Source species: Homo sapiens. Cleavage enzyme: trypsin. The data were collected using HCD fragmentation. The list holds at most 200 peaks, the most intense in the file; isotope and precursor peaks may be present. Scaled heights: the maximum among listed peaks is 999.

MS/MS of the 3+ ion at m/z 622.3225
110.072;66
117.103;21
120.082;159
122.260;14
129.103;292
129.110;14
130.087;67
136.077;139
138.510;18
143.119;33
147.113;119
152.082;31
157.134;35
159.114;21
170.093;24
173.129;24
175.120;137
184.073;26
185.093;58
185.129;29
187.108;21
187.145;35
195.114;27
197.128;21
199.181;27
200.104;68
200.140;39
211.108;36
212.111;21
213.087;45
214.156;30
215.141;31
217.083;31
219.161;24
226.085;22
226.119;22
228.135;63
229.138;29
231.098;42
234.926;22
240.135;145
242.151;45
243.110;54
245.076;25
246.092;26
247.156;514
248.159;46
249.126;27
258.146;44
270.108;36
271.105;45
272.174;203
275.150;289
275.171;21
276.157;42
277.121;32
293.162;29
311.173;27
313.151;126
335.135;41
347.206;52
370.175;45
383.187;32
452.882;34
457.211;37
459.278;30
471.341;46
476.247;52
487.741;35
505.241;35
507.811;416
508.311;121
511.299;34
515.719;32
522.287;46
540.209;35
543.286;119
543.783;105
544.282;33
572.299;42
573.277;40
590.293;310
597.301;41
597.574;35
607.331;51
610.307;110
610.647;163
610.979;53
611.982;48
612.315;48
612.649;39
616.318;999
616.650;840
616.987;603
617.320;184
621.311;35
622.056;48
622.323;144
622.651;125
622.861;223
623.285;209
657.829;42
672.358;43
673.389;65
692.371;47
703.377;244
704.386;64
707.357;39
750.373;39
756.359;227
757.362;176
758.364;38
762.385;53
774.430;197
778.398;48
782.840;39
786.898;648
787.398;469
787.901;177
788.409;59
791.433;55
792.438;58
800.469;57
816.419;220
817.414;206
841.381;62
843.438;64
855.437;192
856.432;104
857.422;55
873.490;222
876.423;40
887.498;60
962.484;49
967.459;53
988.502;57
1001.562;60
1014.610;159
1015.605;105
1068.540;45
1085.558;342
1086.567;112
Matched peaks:
175.120: y1
347.206: y3
476.247: y4
590.293: y5
703.377: y6
873.490: y8
988.502: y9
1085.558: y10
543.286: y10^2+
607.331: y11^2+
786.898: y14^2+
843.438: y15^2+
293.162: b2
1068.540: y10-NH3
778.398: y14-NH3^2+
275.150: b2-H2O
505.241: b4-H2O
762.385: b6-H2O
487.741: b8-H2O^2+
573.277: b10-NH3^2+
152.082: a1
616.318: parent-H2O^3+
622.323: parent^3+
185.093: PD-CO internal
187.145: LT-CO internal
197.128: LT-H2O internal
200.140: IN-CO internal
213.087: PD internal
215.141: LT internal
228.135: IN internal
231.098: TE internal
240.135: EK-H2O internal
258.146: EK internal
270.108: PDG internal
110.072: H immonium
543.783: y10^2+ isotope
544.282: y10^2+ 2nd isotope
616.650: parent-H2O^3+ isotope
616.987: parent-H2O^3+ 2nd isotope
617.320: parent-H2O^3+ 3rd isotope
704.386: y6 isotope
787.398: y14^2+ isotope
787.901: y14^2+ 2nd isotope
788.409: y14^2+ 3rd isotope
1086.567: y10 isotope
Likeliest peptide: [Acetyl]-HLTEEKPDGLINEATR
Match confidence: 0.99
Elemental formula: C79H129N23O29; Precursor error: +7.0 ppm; Stretches of unproven order: T3-E5, G9-L10, A14-T15